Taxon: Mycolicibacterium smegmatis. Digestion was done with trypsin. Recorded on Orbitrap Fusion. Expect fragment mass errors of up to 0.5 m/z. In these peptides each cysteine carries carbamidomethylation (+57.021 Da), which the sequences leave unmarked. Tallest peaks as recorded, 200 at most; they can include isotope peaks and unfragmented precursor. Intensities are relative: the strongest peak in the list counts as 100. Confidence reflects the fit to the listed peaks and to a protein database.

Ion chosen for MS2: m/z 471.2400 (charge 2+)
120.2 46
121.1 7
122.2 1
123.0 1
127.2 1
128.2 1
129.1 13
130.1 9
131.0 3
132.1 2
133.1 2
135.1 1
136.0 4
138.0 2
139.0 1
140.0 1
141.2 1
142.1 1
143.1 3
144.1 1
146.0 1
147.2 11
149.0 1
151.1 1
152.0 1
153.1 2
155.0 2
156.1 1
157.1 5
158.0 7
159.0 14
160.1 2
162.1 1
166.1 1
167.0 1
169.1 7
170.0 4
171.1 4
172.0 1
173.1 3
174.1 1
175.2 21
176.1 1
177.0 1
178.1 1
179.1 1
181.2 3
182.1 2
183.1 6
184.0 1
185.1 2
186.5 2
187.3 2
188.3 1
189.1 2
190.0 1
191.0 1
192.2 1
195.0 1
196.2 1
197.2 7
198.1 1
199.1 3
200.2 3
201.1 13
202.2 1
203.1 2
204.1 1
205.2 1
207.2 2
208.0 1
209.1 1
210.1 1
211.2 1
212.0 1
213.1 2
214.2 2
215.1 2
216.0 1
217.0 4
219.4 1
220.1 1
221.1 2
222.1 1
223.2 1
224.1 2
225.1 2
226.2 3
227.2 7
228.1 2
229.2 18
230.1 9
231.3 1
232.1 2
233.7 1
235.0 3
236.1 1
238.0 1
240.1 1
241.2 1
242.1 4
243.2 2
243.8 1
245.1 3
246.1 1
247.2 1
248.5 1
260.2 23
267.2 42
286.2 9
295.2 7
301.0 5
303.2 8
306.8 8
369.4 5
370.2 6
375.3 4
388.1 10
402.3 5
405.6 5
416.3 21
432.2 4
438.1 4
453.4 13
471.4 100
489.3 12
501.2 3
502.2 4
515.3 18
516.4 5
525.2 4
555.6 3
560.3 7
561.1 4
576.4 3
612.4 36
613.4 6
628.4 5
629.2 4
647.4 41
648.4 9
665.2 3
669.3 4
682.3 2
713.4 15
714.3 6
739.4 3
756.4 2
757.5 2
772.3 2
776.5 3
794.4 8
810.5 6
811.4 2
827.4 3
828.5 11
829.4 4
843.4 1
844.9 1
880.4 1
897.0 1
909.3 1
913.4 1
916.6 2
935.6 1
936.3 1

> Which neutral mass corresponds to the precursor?
The expression (m/z − 1.00728) × 2 evaluates to 940.465 Da.

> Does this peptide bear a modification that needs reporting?
No, none.

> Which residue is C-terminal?
Lysine, symbol K.

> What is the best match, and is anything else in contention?
- FFSAGGDLK [high, 99%]

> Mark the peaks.
a2 at 267.2, y7 at 647.4, y2 at 260.2, b4 at 453.4, y1-H2O at 129.1, y5 at 489.3, y1 at 147.2, y7 iso1 at 648.4, y8 at 794.4, b2 at 295.2, y6 at 560.3, y3 at 375.3, y4 at 432.2, y8-H2O at 776.5, b7 at 682.3